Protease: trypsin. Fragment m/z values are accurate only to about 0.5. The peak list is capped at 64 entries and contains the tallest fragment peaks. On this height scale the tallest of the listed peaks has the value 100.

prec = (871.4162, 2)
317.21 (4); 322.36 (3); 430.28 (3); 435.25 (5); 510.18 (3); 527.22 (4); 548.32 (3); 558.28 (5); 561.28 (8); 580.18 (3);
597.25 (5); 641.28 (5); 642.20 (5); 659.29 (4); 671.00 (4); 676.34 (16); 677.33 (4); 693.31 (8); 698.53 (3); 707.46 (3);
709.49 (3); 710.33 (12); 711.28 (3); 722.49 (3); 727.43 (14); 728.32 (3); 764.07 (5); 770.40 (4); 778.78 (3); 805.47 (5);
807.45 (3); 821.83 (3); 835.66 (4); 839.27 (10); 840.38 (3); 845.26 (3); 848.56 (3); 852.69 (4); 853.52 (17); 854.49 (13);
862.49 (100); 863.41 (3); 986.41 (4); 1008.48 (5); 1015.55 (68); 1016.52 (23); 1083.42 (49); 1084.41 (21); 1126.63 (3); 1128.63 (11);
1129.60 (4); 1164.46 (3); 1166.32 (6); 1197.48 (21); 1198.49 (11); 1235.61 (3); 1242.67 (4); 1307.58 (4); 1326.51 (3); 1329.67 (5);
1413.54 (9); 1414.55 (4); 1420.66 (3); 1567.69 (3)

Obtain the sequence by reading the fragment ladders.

Precursor (2+) at m/z 871.4162: neutral mass 1740.818 Da.

The y series goes from the C-terminus, and its starting value is water plus a proton (19.018):
y ion 317.21: +298.19 = an unassigned stretch
y ion 430.28: +113.07 = L/I
y ion 561.28: +131.00 = M
y ion 676.34: +115.06 = D
y ion 839.27: +162.93 = Y
y ion 986.41: +147.14 = F
y ion 1083.42: +97.01 = P
y ion 1197.48: +114.06 = N
y ion 1326.51: +129.03 = E
y ion 1413.54: +87.03 = S
What remains between the final y ion and the whole peptide (MH+)? 328.29 = an unassigned stretch

Result: [gap 328.29]SENPFYDML[gap 298.19], incomplete where a mass is shown. Leu and Ile weigh the same, so both are written L.

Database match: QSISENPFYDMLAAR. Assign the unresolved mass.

Gap 328.29 -> QSI (328.175)
Gap 298.19 -> AAR (298.175)
Total: 1740.814 Da calculated, 1740.818 Da from the precursor.

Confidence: secure
Assigned peaks:
| m/z | ion |
|---|---|
| 317.21 | y3 |
| 430.28 | y4 |
| 527.22 | b5-H2O |
| 561.28 | y5 |
| 641.28 | b6-H2O |
| 642.20 | b6-NH3 |
| 676.34 | y6 |
| 677.33 | y6 isotope |
| 807.45 | y14++ |
| 839.27 | y7 |
| 840.38 | y7 isotope |
| 862.49 | precursor-H2O++ |
| 986.41 | y8 |
| 1083.42 | y9 |
| 1084.41 | y9 isotope |
| 1164.46 | b10-NH3 |
| 1197.48 | y10 |
| 1198.49 | y10 isotope |
| 1326.51 | y11 |
| 1413.54 | y12 |
| 1414.55 | y12 isotope |
| 1567.69 | b14 |